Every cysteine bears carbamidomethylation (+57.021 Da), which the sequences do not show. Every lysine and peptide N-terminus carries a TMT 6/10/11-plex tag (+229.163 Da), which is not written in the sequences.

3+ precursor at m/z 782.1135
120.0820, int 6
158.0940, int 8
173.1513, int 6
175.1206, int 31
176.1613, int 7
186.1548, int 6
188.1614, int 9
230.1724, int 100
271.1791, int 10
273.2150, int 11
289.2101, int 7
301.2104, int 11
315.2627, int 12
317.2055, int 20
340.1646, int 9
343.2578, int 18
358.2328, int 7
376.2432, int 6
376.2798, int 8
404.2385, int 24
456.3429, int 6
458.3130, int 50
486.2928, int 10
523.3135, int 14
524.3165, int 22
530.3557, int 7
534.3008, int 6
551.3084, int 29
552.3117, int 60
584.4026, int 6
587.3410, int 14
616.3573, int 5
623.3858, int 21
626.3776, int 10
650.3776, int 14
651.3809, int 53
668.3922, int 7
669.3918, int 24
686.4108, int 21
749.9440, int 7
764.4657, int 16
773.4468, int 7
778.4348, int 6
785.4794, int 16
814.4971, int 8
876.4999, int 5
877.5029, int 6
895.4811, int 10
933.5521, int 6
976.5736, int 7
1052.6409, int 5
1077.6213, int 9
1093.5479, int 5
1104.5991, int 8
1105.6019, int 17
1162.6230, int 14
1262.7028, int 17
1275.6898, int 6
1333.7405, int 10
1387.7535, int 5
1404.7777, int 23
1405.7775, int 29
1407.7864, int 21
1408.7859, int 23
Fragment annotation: 376.2798 is y1 +K | 626.3776 is y3 +YS | 895.4811 is y6 +GPD | 343.2578 is b1 +I | 456.3429 is b2 +L | 584.4026 is b3 +Q | 814.4971 is b5 +TE | 1052.6409 is b7-NH3 | 623.3858 is b9-H2O^2 | 315.2627 is a1 | 230.1724 is whole tag
First choice: ILQTEVRPPWGPDYSK
ID confidence: probable
Alternatives: -
PTMs: only the fixed ones
Elemental formula: C103[13C]8H172N24[15N]2O29
Theoretical neutral mass: 2343.2993 Da
Intensity explained: 21%
Bonds covered: 7 of 15
Protein: Extracellular solute-binding protein family 1 (Dhaf_2627, B8FVE4)
Location: 385-400
Organism: Desulfitobacterium hafniense
Observed mass: 2343.319 Da

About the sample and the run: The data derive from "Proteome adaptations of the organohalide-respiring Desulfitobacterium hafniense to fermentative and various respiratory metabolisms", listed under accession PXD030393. Taxon: Desulfitobacterium hafniense DCB-2. Conditions of this sample: strain: DCB-2; material: cells; extract: OFF-Gel peptide fraction; fraction: 07. Digested with trypsin. Instrument: Orbitrap Fusion Lumos; fragmentation: HCD.